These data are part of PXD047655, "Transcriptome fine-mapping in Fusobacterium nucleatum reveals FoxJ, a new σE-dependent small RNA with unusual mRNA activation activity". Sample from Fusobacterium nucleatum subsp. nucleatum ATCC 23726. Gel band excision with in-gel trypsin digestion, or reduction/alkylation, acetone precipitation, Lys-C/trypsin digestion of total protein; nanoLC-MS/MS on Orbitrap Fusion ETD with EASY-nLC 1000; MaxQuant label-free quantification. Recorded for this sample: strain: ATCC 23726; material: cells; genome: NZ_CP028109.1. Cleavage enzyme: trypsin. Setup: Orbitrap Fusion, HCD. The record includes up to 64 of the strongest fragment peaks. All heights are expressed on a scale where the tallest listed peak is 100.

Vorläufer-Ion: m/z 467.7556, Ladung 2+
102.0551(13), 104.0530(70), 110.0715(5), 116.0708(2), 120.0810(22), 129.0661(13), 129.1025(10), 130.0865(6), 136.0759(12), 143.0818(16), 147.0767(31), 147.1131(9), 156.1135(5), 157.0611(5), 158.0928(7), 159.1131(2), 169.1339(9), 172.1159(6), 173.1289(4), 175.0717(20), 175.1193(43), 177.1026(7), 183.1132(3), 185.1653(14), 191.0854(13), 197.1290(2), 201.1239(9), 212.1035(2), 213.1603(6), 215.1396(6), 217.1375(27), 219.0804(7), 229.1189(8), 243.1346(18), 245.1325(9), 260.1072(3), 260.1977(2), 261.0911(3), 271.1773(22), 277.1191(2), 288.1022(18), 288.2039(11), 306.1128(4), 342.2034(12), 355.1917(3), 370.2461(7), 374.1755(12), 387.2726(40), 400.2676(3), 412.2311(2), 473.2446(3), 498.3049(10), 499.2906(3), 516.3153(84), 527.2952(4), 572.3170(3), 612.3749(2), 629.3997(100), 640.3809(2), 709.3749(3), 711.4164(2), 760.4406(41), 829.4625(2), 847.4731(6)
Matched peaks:
- 102.06: E immonium
- 104.05: M immonium
- 147.08: a2
- 157.06: b2-H2O
- 158.09: y1-NH3
- 175.07: b2
- 175.12: y1
- 185.17: internal VI-CO
- 191.09: internal SM-CO
- 201.12: internal EV-CO
- 213.16: internal VI
- 215.14: internal LE-CO
- 217.14: internal ML-CO
- 219.08: internal SM
- 229.12: internal EV
- 243.13: internal LE
- 245.13: internal ML
- 271.18: y2-NH3
- 288.10: b3-H2O
- 288.20: y2
- 306.11: b3
- 342.20: internal LEV
- 370.25: y3-NH3
- 374.18: internal MLE
- 387.27: y3
- 473.24: internal MLEV
- 498.30: y4-H2O
- 499.29: y4-NH3
- 516.32: y4
- 612.37: y5-NH3
- 629.40: y5
- 760.44: y6
- 829.46: y7-H2O
- 847.47: y7
Match: SSMLEVIR
Confidence: confident
Modifications: none | Chemical formula: C39H71N11O13S | Mass error: +1.4 ppm | Explained intensity: 80% | Backbone bonds with an ion: 7 of 7 | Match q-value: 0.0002